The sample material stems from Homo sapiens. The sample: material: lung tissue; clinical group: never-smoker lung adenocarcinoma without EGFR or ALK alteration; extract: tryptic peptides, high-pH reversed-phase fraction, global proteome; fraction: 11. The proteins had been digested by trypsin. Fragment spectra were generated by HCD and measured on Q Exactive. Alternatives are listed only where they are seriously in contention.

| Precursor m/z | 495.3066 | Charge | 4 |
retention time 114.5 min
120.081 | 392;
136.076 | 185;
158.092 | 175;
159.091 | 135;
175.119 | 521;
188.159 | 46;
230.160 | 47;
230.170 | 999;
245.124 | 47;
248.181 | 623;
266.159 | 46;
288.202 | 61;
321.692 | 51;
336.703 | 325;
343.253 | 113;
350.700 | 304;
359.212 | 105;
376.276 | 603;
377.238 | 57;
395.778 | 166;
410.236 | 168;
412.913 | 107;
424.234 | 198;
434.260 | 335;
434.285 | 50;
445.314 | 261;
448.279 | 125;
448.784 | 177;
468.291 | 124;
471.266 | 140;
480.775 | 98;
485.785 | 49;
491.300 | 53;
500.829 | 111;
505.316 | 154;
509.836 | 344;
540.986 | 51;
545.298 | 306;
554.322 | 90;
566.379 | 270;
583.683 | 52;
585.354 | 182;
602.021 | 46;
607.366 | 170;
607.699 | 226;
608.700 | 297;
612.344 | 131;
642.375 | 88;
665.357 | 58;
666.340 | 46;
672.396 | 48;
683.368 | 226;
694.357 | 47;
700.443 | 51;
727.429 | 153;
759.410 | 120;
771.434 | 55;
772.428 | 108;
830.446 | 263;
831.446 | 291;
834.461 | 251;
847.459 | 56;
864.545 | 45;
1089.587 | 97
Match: [TMT6plex]-RANEFLEVGK[TMT6plex]K[TMT6plex] 0.99
PTMs: a TMT 6/10/11-plex tag on the N-terminus, a TMT 6/10/11-plex tag on K10 and a TMT 6/10/11-plex tag on K11
Molecular formula: C81[13C]12H155N20[15N]3O23
Theoretical neutral mass: 1977.1980 Da
Mass error: -0.3 ppm
Share of listed intensity explained: 40%
Protein's organism: Homo sapiens
Residues whose order the peaks leave open: R1-E4, G9-K10
Fragment ions: {"imm F": 120.081, "intact tag": 230.170, "b4^2": 350.700, "y1": 376.276, "y3^2": 395.778, "b5^2": 424.234, "y4^2": 445.314, "b6^2": 480.775, "y5-H2O^2": 500.829, "y5^2": 509.836, "b7^2": 545.298, "b3-NH3": 554.322, "y6^2": 566.379, "b4-NH3": 683.368, "b5": 847.459, "b7": 1089.587}